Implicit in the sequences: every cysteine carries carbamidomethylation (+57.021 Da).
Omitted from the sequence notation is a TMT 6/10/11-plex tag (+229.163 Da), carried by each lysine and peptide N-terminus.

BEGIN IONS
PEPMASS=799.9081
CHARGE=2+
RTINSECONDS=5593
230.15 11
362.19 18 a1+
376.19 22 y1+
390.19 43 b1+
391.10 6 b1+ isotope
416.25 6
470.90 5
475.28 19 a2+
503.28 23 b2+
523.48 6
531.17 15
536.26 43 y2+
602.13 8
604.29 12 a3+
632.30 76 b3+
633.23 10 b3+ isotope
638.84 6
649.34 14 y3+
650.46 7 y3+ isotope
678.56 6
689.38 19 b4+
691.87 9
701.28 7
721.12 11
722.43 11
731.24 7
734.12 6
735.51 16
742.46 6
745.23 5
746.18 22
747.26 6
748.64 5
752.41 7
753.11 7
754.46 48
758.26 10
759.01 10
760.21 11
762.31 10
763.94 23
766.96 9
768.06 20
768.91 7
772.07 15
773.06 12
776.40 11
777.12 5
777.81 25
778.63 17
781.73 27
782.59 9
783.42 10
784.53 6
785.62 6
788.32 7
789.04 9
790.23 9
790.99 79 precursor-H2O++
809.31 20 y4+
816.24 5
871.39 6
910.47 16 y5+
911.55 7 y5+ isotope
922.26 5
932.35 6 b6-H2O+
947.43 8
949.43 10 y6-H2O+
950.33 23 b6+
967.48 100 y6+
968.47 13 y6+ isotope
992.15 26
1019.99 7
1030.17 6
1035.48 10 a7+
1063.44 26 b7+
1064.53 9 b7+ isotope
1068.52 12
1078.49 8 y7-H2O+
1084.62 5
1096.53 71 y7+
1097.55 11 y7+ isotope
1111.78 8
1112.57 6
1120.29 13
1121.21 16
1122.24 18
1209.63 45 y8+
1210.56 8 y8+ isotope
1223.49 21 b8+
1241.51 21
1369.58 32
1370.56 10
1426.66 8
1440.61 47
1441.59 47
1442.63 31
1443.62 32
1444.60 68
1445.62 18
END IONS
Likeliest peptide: CIEGTCICK [0.99]
Mods: only the fixed ones
Cleavages seen: 8 of 8
From protein: Complement factor I (Cfi, Q61129)
Species: Mus musculus
Residues whose order the peaks leave open: none

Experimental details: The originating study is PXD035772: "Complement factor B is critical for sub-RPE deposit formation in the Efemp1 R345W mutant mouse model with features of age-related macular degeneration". The sample is from Mus musculus. The study tests whether alternative complement pathway factor B (Cfb) is needed for sub-RPE deposit formation in Efemp1 R345W knock-in mice, a model with features of age-related macular degeneration. Eye proteomes from aged mice of different genotypes were compared by TMT11 multiplexed quantitative proteomics. All runs are fractions of one pooled labelled sample. Proteins were cut into peptides with trypsin. Instrument: Orbitrap Fusion Lumos (fragmentation by CID). The fragment scans are low resolution (about ±0.5 m/z).